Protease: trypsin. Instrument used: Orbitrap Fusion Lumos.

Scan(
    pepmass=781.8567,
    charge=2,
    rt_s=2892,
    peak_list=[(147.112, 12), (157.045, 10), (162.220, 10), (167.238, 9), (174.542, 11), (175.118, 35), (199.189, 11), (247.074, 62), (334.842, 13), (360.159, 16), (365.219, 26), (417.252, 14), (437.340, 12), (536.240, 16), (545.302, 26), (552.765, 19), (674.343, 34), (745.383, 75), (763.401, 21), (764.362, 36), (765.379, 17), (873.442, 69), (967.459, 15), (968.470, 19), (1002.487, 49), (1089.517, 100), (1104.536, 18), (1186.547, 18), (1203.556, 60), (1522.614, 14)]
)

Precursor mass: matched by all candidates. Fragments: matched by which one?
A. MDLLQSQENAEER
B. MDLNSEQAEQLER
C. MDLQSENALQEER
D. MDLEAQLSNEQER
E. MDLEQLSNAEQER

Candidate B.

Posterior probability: 99%
Labelled peaks: y_1+ (175.12) | y_3+ (417.25) | y_4+ (545.30) | y_5+ (674.34) | y_6+ (745.38) | y_7+ (873.44) | y_8+ (1002.49) | y_9+ (1089.52) | y_10+ (1203.56) | b_2+ (247.07) | b_3+ (360.16) | y_10-NH3+ (1186.55)